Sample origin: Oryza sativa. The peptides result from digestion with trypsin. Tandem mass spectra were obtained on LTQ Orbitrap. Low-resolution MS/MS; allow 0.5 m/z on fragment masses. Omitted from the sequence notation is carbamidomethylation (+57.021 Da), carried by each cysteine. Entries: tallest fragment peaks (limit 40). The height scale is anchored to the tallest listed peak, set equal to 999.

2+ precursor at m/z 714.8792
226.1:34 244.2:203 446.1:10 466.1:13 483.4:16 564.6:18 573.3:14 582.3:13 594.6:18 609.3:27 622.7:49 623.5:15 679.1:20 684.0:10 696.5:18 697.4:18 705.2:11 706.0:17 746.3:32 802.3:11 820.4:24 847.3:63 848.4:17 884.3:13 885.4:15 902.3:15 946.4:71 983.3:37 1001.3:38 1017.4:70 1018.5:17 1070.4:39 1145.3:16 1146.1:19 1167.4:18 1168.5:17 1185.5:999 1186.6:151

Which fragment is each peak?
y2 +PK 244.2 | y5 +YSD 609.3 | y6 +H 746.3 | y7 +T 847.3 | y8 +V 946.4 | y9 +A 1017.4 | y11²⁺ +VQ 622.7 | b8 820.4 | b10 +YS 1070.4 | b11 +D 1185.5 | y2-H2O 226.1 | y7 M+1 848.4 | y9 M+1 1018.5 | b11 M+1 1186.6

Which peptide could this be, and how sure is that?
AIVQAVTHYSDPK
Reliability: 0.99
Runners-up: none close

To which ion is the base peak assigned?
Peak at m/z 1185.5, assigned b11: the first 11 residues (AIVQAVTHYSD), charge 1+.